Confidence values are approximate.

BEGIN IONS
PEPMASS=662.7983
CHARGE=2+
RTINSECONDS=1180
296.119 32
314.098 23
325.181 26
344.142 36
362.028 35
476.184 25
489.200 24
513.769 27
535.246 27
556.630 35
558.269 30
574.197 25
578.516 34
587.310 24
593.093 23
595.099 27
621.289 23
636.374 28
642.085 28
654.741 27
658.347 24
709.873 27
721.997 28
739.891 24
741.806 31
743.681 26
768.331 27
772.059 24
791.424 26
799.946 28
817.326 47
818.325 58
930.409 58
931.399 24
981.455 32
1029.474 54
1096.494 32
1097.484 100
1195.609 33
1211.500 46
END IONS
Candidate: LDDDDDKIVGGY
Match confidence: secure
PTMs: none
Share of listed intensity explained: 32%
Backbone bonds with an ion: 8 of 11
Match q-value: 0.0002
Protein match: trypsin (Prss3b, Q9CPN9)
Position in protein: 18-29
Precursor neutral mass: 1323.582 Da
Order not fixed by the main ion series: G10-Y12
Peaks accounted for: 930.409 (b8), 1029.474 (b9), 817.326 (b7), 1211.500 (y11), 344.142 (b3), 1096.494 (y10), 296.119 (y3), 981.455 (y9), 636.374 (y6), 535.246 (b10-17^2), 574.197 (b5)

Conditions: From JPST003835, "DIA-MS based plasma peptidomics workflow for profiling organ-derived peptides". The biological source of the sample is Mus musculus. Conditions of this sample: material: pancreas; extract: endogenous peptide extract. The experiment did not involve protease digestion of the sample. The experiment used timsTOF HT as its mass spectrometer.